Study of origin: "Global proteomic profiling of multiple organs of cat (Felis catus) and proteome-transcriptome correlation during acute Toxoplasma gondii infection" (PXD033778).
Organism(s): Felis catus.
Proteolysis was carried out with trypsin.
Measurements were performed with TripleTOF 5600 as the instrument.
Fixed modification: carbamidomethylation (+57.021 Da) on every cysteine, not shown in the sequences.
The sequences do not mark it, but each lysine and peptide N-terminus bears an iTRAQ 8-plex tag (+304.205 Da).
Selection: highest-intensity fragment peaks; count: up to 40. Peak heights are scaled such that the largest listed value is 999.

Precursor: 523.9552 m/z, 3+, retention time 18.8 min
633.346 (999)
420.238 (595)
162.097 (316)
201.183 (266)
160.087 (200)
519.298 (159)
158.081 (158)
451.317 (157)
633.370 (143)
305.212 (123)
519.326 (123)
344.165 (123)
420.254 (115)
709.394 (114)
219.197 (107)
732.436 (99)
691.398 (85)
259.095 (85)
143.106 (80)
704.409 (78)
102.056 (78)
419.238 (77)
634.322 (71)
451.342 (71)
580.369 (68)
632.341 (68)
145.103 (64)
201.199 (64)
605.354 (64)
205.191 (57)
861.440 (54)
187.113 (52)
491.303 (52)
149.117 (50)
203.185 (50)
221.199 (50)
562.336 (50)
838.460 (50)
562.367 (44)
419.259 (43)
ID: DVNVEEEK (confident)
Monoisotopic mass: 1568.8507 Da; Mass error: -4.4 ppm; Bond coverage: 7 of 7; From protein: Essential for reactive oxygen species protein (CYBC1, A0ABI7WHZ5); Measured neutral mass: 1568.844 Da; Order not shown by the fragments: none
Peak assignments: {"451.317": "y1", "580.369": "y2", "709.394": "y3", "838.460": "y4", "420.238": "b1", "519.298": "b2", "633.346": "b3", "691.398": "y3-H2O", "605.354": "a3", "305.212": "intact tag"}